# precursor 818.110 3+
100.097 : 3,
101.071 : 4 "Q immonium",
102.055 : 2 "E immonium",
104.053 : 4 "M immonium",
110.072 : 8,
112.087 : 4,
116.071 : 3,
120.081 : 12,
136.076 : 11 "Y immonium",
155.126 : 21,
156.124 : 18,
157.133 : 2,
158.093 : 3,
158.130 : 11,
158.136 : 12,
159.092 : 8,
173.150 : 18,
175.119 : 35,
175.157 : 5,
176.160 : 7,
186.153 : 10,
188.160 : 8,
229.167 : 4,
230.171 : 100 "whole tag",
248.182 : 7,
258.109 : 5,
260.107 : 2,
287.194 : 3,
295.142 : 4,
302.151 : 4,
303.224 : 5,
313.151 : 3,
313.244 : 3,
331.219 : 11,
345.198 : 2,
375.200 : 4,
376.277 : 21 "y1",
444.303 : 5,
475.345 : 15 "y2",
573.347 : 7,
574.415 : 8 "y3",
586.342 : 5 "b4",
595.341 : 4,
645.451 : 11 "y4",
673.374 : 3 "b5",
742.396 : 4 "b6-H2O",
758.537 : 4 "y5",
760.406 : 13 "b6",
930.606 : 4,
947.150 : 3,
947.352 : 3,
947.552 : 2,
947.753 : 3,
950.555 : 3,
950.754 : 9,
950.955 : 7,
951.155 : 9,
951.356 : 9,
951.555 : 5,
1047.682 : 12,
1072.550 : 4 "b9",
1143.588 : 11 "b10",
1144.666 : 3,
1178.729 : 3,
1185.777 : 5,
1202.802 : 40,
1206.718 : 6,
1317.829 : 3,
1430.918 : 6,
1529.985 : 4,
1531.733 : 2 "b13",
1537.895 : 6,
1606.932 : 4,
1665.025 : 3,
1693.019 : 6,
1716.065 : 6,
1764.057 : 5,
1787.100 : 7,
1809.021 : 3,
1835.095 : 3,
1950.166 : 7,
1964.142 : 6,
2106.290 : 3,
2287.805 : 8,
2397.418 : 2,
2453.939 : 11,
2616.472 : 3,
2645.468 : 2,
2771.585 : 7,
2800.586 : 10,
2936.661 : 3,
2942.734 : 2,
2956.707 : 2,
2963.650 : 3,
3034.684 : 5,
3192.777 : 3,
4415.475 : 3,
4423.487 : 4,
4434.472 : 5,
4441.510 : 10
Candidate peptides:
  [+229.1629]-ALGDSSPSQAMQEYIAVVK[+229.1629]: secure, 99%
Modified residues: a TMT 6/10/11-plex tag on the N-terminus and a TMT 6/10/11-plex tag on K19
Elemental formula: C102[13C]8H180N24[15N]2O34S
Theoretical neutral mass: 2451.3085 Da
Intensity explained: 29%
Bond coverage: 11 of 18
Organism: Homo sapiens

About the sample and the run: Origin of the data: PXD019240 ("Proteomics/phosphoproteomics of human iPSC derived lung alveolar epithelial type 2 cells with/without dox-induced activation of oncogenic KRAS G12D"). The specimen is from Homo sapiens. Sample conditions: strain: iPSC line with NKX2-1 GFP and SFTPC tdTomato reporters; material: iPSC-derived alveolar epithelial type 2 cells; genotype: doxycycline-inducible KRAS G12D in AAVS1; extract: whole proteome; tmt mix: doxycycline vs vehicle. Enzymatic digestion was performed using trypsin. The mass spectrometer used for acquisition was Q Exactive HF-X. Charge deconvolution was applied to those fragments whose charge was readable.